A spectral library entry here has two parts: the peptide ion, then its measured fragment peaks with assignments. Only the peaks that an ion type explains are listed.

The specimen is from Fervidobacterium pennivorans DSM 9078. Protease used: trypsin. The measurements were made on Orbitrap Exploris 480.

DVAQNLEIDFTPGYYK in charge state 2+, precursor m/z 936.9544
120.081 63 Imm-F
129.102 98 y1-H2O
136.076 81 Imm-Y
147.113 84 y1
155.082 45 int PG
187.107 388 a2
200.103 220 int AQ
215.102 417 b2
228.134 80 int NL
243.108 88 int QN
286.140 139 b3
310.176 165 y2
314.146 134 int AQN
318.144 101 int PGY
414.197 64 b4
427.231 45 int AQNL
473.240 51 y3
481.209 68 int PGYY
511.213 97 b5-NH3
528.240 83 b5
530.260 61 y4
624.297 55 b6-NH3
627.313 999 y5
641.324 101 b6
728.360 199 y6
875.429 150 y7
990.456 311 y8
1103.540 299 y9
1214.581 58 y10-H2O
1232.584 311 y10
1345.668 115 y11
1459.712 140 y12
Confidence: almost certain, 99%

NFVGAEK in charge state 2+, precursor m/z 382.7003
120.081 530 Imm-F
129.102 457 y1-H2O
130.086 161 y1-NH3
147.113 383 y1
228.136 111 int VGA
234.124 718 a2
258.144 222 y2-H2O
262.117 155 b2
276.156 202 y2
404.214 999 y4
503.282 521 y5
633.320 270 y6-NH3
650.349 89 y6
Confidence: almost certain, 99%

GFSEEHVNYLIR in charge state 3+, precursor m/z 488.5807
120.081 999 Imm-F
136.076 66 Imm-Y
175.119 182 y1
177.102 877 a2
186.124 92 int VN-CO
189.087 81 int SE-CO
205.097 111 b2
209.139 39 int HV-CO
214.119 27 int VN
217.081 87 int SE
237.134 29 int HV
249.099 55 int EH-H2O
267.108 70 int EH
288.204 53 y2
401.288 56 y3
457.764 191 y7²⁺
483.183 96 int SEEH
513.280 35 y8-H2O²⁺
522.285 52 y8²⁺
564.350 77 y4
577.803 48 y9-H2O²⁺
621.811 31 y10-NH3²⁺
630.323 257 y10²⁺
678.393 345 y5
777.462 310 y6
914.524 107 y7
1043.559 56 y8
Confidence: almost certain, 99%

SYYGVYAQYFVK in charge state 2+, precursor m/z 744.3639
120.081 93 Imm-F
129.102 164 y1-H2O
130.086 66 y1-NH3
136.076 999 Imm-Y
147.113 153 y1
200.103 102 int AQ
221.092 93 int YG
223.108 527 a2
235.108 72 int YA
251.103 180 b2
363.165 76 int YAQ
393.249 53 y3
556.314 79 y4
755.409 96 y6
918.473 224 y7
1074.563 165 y9
1237.629 79 y10
Confidence: almost certain, 99%